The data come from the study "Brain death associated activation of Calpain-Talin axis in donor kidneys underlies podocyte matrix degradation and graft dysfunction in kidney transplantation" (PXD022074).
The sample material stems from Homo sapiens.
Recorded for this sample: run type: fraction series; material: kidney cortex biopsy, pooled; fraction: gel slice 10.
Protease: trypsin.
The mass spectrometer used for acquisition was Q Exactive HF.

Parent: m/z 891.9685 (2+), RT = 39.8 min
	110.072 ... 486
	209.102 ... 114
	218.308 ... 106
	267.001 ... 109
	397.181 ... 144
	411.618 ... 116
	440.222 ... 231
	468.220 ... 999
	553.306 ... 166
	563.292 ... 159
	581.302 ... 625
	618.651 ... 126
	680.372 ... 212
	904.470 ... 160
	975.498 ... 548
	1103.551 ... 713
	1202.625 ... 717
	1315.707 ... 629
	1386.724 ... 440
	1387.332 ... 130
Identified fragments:
110.072,immonium H
209.102,int. HA
397.181,b(4)
440.222,a(5)
468.220,b(5)
553.306,a(6)
563.292,b(6)-H2O
581.302,b(6)
680.372,b(7)
904.470,y(8)
975.498,y(9)
1103.551,y(10)
1202.625,y(11)
1315.707,y(12)
Likeliest peptide: SATHALVQAQLIC[Carbamidomethyl]SGAR, probability 0.90
Formula: C74H127N25O24S
Precursor error: +1.0 ppm
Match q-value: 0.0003